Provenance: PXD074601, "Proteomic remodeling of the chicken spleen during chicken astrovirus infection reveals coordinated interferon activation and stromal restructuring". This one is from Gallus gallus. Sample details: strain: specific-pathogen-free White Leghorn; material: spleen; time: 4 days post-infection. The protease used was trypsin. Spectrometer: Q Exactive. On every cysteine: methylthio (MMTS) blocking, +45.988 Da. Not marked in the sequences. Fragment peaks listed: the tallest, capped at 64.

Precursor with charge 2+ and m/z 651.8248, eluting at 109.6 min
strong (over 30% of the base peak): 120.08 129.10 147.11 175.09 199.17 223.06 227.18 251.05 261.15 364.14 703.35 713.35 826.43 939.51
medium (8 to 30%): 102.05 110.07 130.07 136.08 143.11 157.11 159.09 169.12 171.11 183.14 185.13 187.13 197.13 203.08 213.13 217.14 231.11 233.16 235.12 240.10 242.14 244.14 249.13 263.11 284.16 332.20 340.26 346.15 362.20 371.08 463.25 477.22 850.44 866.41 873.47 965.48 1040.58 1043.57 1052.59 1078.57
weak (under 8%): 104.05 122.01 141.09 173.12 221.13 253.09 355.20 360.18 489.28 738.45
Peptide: TCLLISYTTNK (99%)
Molecular formula: C56H95N13O18S2
Error: -0.7 ppm
Bond coverage: 8 of 10
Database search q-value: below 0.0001
Species: Gallus gallus
Precursor neutral mass: 1301.635 Da
Residues whose order the peaks leave open: T1-C2, S6-Y7
Peak labels:
m/z 136.08: immonium Y
m/z 147.11: y_1
m/z 223.06: a_2
m/z 251.05: b_2
m/z 261.15: y_2
m/z 340.26: internal LLI
m/z 362.20: y_3
m/z 364.14: b_3
m/z 463.25: y_4
m/z 477.22: b_4
m/z 713.35: y_6
m/z 826.43: y_7
m/z 939.51: y_8
m/z 1052.59: y_9